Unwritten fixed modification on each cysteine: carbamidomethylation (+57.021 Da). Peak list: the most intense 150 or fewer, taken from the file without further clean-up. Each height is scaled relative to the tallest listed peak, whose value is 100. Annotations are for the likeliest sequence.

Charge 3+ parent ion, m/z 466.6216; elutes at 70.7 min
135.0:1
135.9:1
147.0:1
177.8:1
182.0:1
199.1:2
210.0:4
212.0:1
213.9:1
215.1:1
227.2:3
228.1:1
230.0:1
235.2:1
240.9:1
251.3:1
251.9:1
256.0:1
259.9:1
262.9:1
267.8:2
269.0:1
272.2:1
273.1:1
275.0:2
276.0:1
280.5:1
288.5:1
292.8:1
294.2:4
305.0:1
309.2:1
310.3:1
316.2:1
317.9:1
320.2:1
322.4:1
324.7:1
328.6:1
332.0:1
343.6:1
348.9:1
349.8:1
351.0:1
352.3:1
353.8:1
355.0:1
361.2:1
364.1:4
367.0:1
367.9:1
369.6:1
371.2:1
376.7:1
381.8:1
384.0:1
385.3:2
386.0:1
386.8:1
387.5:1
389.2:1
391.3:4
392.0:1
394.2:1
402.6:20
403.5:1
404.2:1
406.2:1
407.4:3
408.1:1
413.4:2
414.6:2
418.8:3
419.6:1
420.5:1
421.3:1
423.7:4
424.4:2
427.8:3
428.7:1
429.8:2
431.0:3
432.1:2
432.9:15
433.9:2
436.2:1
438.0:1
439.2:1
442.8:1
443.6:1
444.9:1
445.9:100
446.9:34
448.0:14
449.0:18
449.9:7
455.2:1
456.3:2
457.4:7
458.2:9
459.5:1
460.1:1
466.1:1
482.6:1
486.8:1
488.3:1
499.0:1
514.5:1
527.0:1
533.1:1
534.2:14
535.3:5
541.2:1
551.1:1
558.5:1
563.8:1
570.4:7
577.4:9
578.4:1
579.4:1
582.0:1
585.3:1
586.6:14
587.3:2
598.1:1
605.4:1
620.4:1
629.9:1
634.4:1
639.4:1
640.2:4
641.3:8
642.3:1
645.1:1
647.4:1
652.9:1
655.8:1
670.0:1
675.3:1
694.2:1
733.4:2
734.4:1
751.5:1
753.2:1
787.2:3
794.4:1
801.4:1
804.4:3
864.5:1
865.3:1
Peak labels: [(227.2, "b2"), (267.8, "y4++"), (432.9, "b8++"), (534.2, "y4"), (535.3, "y4 isotope"), (577.4, "y10-H2O++"), (586.6, "y10++")]
Proposed sequence: LLPLVQSIYVPR (0.90)
PTMs: none
Chemical formula: C67H112N16O16
Calculated monoisotopic mass: 1396.8442 Da
Backbone bonds with an ion: 2 of 11
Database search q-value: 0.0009
Order taken from the database: P3-I8, Y9-R12

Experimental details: Digestion enzyme: trypsin. Frag. method: CID. MS2 resolution: low (0.5 m/z tolerance).